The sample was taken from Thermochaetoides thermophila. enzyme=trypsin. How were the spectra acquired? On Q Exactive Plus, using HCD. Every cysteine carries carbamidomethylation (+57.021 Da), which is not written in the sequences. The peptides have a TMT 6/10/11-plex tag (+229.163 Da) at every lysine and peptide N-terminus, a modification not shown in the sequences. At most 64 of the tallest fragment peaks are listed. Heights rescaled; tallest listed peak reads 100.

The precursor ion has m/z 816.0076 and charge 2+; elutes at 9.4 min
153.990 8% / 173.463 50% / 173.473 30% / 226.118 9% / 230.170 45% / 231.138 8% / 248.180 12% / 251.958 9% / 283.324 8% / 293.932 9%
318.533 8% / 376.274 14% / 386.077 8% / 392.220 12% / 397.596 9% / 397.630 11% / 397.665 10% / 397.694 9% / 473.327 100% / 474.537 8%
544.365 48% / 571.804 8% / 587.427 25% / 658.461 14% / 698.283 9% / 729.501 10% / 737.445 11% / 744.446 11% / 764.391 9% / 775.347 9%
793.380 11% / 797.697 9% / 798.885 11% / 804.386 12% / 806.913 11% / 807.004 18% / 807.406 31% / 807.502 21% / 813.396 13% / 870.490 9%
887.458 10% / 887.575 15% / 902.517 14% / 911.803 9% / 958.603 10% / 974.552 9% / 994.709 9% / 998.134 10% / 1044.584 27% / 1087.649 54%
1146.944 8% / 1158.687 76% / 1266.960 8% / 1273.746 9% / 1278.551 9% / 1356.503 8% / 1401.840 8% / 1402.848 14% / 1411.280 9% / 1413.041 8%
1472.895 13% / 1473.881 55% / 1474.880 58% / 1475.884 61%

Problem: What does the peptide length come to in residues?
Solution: It has 10 residues.

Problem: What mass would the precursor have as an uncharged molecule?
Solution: It is 1630.001 Da, since (m/z − 1.00728) × 2 gives that value.

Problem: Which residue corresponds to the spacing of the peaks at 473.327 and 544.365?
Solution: Gap: 71.038 | Match: alanine (A) | Residue mass: 71.037

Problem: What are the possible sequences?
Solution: KAASAAEAPK (high, 99%)

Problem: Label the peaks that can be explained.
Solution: intact tag 230.170, y_1 376.274, y_2 473.327, y_3 544.365, b_1 587.427, b_2 658.461, b_3 729.501, y_5 744.446, prec-H2O^2+ 807.004, prec-NH3^2+ 807.502, b_5 887.575, y_7 902.517, b_6 958.603, y_9 1044.584, b_7 1087.649, b_8 1158.687

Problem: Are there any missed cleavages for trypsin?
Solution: 1 altogether: after K1.

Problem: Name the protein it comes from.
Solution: Meiotic expression up-regulated protein 6 PH domain-containing protein (CTHT_0073550, G0SHV9, Chaetomium thermophilum), residues 392 to 401.

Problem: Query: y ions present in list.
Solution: y1, y2, y3, y5, y7 and y9.